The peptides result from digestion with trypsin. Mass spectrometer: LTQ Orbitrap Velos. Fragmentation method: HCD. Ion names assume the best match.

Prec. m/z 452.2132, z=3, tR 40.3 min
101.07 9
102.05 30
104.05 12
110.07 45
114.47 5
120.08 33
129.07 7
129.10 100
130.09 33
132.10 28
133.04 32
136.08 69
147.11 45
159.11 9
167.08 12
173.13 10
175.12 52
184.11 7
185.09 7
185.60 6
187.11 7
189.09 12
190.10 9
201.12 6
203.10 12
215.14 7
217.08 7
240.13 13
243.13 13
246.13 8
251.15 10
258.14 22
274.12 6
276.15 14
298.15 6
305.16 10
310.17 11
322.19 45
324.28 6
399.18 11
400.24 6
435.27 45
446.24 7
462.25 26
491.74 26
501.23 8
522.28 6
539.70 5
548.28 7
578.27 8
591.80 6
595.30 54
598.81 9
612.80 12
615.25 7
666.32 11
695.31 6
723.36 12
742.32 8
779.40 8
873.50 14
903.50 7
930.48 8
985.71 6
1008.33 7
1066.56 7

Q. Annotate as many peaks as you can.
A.
595.30 → y4
175.12 → y1
322.19 → y2
435.27 → y3
120.08 → imm F
133.04 → imm C(cam)
102.05 → imm E
104.05 → imm M
723.36 → y6
305.16 → y2-NH3
101.07 → a1
742.32 → b7-H2O
578.27 → y4-NH3
615.25 → b5-NH3
298.15 → y4^2

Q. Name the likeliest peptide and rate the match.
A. QMKEDGAC(cam)LFR
Confidence: very high